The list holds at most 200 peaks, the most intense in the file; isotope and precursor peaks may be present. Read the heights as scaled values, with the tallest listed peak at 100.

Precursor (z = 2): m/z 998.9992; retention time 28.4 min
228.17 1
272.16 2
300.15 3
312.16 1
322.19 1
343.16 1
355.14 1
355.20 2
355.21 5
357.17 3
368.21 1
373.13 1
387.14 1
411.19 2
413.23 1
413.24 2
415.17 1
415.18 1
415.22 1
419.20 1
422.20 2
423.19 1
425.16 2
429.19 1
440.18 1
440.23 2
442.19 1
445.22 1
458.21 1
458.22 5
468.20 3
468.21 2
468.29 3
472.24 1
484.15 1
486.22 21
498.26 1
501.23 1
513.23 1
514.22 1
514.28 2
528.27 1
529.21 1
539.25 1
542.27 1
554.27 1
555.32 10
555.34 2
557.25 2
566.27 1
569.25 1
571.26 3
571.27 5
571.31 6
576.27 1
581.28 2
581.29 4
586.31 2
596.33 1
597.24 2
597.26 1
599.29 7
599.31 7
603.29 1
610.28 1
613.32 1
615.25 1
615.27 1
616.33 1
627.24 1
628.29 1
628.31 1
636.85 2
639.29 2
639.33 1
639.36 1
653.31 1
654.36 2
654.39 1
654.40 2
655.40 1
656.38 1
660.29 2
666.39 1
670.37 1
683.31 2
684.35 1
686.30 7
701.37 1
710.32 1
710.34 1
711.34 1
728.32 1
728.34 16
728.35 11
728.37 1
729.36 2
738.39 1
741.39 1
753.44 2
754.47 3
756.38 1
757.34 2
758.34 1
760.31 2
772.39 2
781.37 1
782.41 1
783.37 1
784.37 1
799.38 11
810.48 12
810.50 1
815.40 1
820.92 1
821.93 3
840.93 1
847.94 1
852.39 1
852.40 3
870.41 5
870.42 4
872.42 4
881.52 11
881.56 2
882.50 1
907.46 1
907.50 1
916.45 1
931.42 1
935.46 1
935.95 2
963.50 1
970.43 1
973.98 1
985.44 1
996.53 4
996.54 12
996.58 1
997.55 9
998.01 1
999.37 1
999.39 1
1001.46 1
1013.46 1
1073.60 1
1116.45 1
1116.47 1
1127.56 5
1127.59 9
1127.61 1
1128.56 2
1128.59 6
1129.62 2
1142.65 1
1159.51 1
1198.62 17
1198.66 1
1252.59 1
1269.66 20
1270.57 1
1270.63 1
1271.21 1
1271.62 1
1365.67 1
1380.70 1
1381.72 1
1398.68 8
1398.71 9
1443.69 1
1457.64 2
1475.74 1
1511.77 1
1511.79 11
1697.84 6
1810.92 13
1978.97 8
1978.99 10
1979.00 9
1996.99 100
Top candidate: ADLGEIEAAMDAGVVSLHAK
Confidence in the match: 0.99
Modified residues: none
Calculated monoisotopic mass: 1995.9935 Da
Mass error: -4.9 ppm
Explained intensity: 59%
Cleavages seen: 16 of 19
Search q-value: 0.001
Source protein: DNA-directed RNA polymerase subunit beta' (rpoC, Q9AAU1)
Residues: 530-549
Organism: Caulobacter vibrioides
Specificity: one end was not made by the enzyme
Explained peaks: 272.16 a3 | 300.15 b3 | 322.19 int LHA | 343.16 int DAGV | 355.21 y3 | 357.17 b4 | 415.18 int DLGE | 429.19 int GEIE | 458.22 a5 | 468.21 b5-18 | 468.29 y4 | 486.22 b5 | 555.32 y5 | 571.31 a6 | 581.29 b6-18 | 599.31 b6 | 654.40 y6 | 710.34 b7-18 | 711.34 b7-18 M+1 | 728.34 b7 | 781.37 b8-18 | 799.38 b8 | 810.48 y8 | 820.92 y16^2 | 852.40 b9-18 | 870.42 b9 | 881.52 y9 | 963.50 y19^2 | 996.54 y10 | 997.55 y10 M+1 | 1001.46 b10 | 1116.47 b11 | 1127.59 y11 | 1128.59 y11 M+1 | 1198.62 y12 | 1269.66 y13 | 1380.70 y14-18 | 1398.71 y14 | 1511.79 y15 | 1697.84 y17 | 1810.92 y18 | 1996.99 precursor

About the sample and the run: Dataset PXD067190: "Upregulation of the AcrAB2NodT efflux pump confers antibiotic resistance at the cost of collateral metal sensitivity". Sampled organism(s): Caulobacter vibrioides. Recorded for this sample: material: whole cells (total protein fraction). Digestion enzyme: trypsin. Instrument of acquisition: timsTOF Pro.